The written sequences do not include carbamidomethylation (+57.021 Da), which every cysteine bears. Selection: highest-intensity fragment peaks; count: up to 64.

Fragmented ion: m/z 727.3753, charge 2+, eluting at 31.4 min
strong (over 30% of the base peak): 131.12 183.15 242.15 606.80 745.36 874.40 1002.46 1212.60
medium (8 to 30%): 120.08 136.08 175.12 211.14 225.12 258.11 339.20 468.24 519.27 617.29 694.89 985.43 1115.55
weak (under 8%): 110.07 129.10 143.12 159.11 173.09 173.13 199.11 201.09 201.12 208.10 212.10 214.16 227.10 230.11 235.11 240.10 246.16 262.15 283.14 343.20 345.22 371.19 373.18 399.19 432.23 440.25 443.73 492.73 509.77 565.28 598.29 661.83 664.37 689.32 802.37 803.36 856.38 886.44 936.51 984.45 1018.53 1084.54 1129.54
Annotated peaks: 1212.60 (y10), 745.36 (y6), 242.15 (b2), 183.15 (PL-CO internal), 1002.46 (y8), 874.40 (y7), 606.80 (y10²⁺), 339.20 (b3), 211.14 (PL internal), 258.11 (QE internal), 225.12 (b2-NH3), 468.24 (PLQE internal), 1115.55 (y9), 175.12 (y1), 519.27 (y4), 985.43 (y8-NH3), 492.73 (y8-H2O²⁺), 373.18 (y6²⁺), 856.38 (y7-H2O), 214.16 (a2), 661.83 (y11-H2O²⁺), 371.19 (LQE internal), 598.29 (y10-NH3²⁺), 230.11 (QE-CO internal), 240.10 (QE-H2O internal), 246.16 (y2), 984.45 (y8-H2O), 432.23 (y3), 199.11 (EP-CO internal), 227.10 (EP internal)
Plausible peptides:
1. LQPLQEPESWAR: very high, 99%
Mods: none | Chemical formula: C65H100N18O20 | Calculated monoisotopic mass: 1452.7361 Da | Matched intensity: 72% | Bond coverage: 9 of 11 | Protein match: Endothelial protein C receptor (PROCR, Q9UNN8) | Protein positions: 70-81 | Precursor neutral mass: 1452.736 Da | Stretches of unproven order: L1-Q2, P7-E8

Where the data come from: The sample analysed here came from Homo sapiens. Conditions of this sample: material: urine; clinical group: healthy; extract: protein fraction (ultrafiltration retentate, digested); fraction: fraction 3-5; method: LC-MS/MS, Q Exactive. How were the ions fragmented? By HCD.